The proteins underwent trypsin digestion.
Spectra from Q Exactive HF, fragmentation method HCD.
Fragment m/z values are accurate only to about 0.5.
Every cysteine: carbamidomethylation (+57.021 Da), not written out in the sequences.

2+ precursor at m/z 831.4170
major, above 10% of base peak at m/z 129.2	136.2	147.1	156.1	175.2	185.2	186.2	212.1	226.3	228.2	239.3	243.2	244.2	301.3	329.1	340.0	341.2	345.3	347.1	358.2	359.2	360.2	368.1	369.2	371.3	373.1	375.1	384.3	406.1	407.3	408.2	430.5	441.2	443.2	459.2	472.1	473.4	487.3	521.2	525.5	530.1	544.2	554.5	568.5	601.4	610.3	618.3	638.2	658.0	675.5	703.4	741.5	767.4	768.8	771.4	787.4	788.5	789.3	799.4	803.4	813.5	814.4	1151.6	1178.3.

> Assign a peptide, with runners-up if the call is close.
GYHTLSQGSLPNYPK
Certainty: very high, 99%

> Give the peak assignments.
{"129.2": "y1-H2O", "136.2": "Imm-Y", "147.1": "y1", "226.3": "y2-H2O", "244.2": "y2", "358.2": "b3", "359.2": "b3 isotope", "407.3": "y3", "441.2": "b4-H2O", "459.2": "b4", "521.2": "y4", "544.2": "a5", "618.3": "y5", "787.4": "b7"}

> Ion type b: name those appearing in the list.
b3, b4 and b7.

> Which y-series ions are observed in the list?
y1, y2, y3, y4 and y5.

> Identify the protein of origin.
tRNA (cytosine(34)-C(5))-methyltransferase, mitochondrial (NSUN3, Q9H649), residues 73 to 87.